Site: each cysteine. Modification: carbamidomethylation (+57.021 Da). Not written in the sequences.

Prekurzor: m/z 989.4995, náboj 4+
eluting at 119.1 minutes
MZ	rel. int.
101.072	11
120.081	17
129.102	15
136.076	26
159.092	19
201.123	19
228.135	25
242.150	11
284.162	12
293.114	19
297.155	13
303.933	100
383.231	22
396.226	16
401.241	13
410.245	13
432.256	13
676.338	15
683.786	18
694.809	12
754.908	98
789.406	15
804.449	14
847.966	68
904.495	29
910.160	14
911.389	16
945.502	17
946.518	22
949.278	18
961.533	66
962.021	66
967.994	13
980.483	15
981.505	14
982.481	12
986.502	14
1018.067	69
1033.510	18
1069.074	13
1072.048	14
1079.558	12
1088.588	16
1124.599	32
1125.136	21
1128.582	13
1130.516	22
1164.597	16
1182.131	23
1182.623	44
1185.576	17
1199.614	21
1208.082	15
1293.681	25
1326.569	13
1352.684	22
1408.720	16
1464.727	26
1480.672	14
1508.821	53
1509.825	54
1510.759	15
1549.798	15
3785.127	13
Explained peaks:
  432.256 y3
  676.338 y5
  1199.614 y10
  1508.821 y13
  754.908 y13^2+
  804.449 y14^2+
  847.966 y15^2+
  904.495 y16^2+
  961.533 y17^2+
  1018.067 y18^2+
  1124.599 y21^2+
  1182.131 y22^2+
  293.114 b2
  683.786 b10^2+
  911.389 b15^2+
  284.162 int SVP
  101.072 immonium Q
  120.081 immonium F
  136.076 immonium Y
  1509.825 y13 iso1
Match: EYLQCLHFDCLLDGGVINLSVPIVLTATHEDKER [0.90]
Modifications: only the fixed ones
Monoisotopic mass: 3953.9656 Da
Error: +0.8 ppm
From protein: Bifunctional 3'-phosphoadenosine 5'-phosphosulfate synthase 1 (Papss1, Q60967)
Residues: 286-319
Taxon: Mus musculus
Order taken from the database: E1-Y2, L3-C10, P22-V24, L25-H29, E30-D31, K32-R34

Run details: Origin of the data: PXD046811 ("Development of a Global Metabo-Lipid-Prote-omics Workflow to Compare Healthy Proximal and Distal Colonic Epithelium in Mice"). The sample analysed here came from Mus musculus. The protease here was trypsin. Instrument: Q Exactive HF-X; fragmentation: HCD.